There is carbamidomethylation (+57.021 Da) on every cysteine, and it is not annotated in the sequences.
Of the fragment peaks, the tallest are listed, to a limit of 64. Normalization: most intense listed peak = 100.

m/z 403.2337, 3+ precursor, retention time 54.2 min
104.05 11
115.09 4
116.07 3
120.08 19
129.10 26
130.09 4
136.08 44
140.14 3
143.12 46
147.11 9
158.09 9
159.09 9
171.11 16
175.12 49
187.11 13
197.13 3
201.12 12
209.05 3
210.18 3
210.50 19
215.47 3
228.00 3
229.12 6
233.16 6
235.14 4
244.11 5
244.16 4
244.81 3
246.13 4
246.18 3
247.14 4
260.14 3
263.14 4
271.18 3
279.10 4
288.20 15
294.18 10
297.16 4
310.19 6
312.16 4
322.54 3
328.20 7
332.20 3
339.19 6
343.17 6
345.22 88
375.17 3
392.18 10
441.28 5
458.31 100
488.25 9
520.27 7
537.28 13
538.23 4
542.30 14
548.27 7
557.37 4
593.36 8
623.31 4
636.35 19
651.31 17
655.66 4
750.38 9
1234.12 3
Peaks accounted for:
* 458.31 = y4
* 345.22 = y3
* 175.12 = y1
* 143.12 = int(LG-CO)
* 136.08 = immonium Y
* 651.31 = b5
* 171.11 = int(LG)
* 288.20 = y2
* 201.12 = int(LD-CO)
* 104.05 = immonium M
* 392.18 = int(LDY)
* 158.09 = y1-NH3
* 750.38 = b6
* 488.25 = b4
* 520.27 = int(KLDY)
* 328.20 = y3-NH3
* 229.12 = int(LD)
* 441.28 = y4-NH3
* 557.37 = y5
* 279.10 = int(DY)
* 263.14 = int(YV)
* 235.14 = int(YV-CO)
* 260.14 = b2
* 271.18 = y2-NH3
Potential peptides:
1) MKLDYVLGLR - very strong
Elemental formula: C55H94N14O14S; Calculated mass: 1206.6795 Da; Bonds covered: 7 of 9; From protein: Small ribosomal subunit protein uS4 (LOC116298880, A0A6P8I5V0); Location: 89-98

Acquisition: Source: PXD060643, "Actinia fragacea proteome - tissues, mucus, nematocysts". Organism(s): Actinia fragacea. Protein cleavage by trypsin. The instrument was Q Exactive HF.